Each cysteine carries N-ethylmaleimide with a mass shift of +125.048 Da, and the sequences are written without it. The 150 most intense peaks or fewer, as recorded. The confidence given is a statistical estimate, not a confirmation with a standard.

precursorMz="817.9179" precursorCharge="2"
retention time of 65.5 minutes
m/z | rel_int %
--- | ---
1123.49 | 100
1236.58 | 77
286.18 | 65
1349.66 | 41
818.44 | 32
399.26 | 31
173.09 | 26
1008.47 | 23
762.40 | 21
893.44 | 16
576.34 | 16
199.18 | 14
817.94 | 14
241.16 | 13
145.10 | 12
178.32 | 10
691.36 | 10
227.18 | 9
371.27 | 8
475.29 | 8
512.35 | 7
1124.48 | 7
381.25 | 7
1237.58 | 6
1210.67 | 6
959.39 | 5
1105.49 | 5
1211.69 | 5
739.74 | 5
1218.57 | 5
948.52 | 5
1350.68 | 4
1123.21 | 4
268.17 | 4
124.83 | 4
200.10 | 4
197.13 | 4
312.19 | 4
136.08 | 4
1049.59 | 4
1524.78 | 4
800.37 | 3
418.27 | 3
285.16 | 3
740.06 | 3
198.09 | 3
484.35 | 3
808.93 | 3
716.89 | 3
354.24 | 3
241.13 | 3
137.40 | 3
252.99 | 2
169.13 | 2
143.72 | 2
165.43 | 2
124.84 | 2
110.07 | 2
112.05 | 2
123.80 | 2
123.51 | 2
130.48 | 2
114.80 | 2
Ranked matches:
* TAILIDDMADTGGTIK, probability 99%
Modified residues: none
Monoisotopic mass: 1633.8233 Da
Mass error: -1.2 ppm
Explained intensity: 74%
Backbone bonds with an ion: 11 of 15
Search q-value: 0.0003
Observed mass: 1633.821 Da
Order not fixed by the main ion series: T1-A2, G13-K16
Annotation:
- a2, 145.10
- b2, 173.09
- int. IL-CO, 199.18
- int. IL, 227.18
- b3-H2O, 268.17
- b3, 286.18
- a4, 371.27
- b4-H2O, 381.25
- b4, 399.26
- y4, 418.27
- y5, 475.29
- a5, 484.35
- b5, 512.35
- y6, 576.34
- y7, 691.36
- y8, 762.40
- y9, 893.44
- y10, 1008.47
- y11-H2O, 1105.49
- y11, 1123.49
- y12-H2O, 1218.57
- y12, 1236.58
- y12 iso1, 1237.58
- y13, 1349.66
- y13 iso1, 1350.68

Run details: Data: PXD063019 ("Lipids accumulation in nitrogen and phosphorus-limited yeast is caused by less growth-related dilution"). Species listed for the study: Yarrowia lipolytica and Rhodotorula toruloides. Experimental condition: strain: IFO0880; material: cells; method: label-free data-dependent acquisition, Orbitrap Fusion Lumos. Cleavage enzyme: trypsin. Fragmented by HCD.